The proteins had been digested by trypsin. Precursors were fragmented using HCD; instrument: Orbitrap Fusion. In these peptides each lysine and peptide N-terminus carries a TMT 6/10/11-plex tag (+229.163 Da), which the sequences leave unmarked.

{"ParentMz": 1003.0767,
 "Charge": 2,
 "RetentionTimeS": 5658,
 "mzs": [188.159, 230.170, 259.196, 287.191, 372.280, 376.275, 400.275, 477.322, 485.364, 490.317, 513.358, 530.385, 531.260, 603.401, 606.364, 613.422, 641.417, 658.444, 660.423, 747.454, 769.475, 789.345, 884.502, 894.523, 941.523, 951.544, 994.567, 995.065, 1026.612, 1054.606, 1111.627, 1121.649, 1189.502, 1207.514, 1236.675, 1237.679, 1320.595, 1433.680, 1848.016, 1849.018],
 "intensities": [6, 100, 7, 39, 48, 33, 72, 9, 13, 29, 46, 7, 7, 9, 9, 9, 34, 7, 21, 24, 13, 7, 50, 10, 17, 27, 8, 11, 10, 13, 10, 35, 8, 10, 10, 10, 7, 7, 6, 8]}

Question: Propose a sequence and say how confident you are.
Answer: GIIQQDGLGFSGLNK, 99%

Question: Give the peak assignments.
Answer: intact tag 230.170; b2 400.275; b6 884.502; a2 372.280; b3 513.358; b1 287.191; y9 1121.649; b4 641.417; y1 376.275; y2 490.317; y7 951.544; y5 747.454; y4 660.423; b7 941.523; b5 769.475; b8 1054.606; a3 485.364; prec-17^2 M+1 995.065; b9 1111.627; y6 894.523; a8 1026.612; y10 M+1 1237.679; y10 1236.675; y3 603.401; a4 613.422; prec-17^2 994.567; a1 259.196
Looks chimeric with: EGDEETTESLLHSLTTTETVETK/3 at m/z 1003.52, with y2 477.322; b3 531.260; y3 606.364; b5 789.345; b9 1207.514; b10 1320.595; b11 1433.680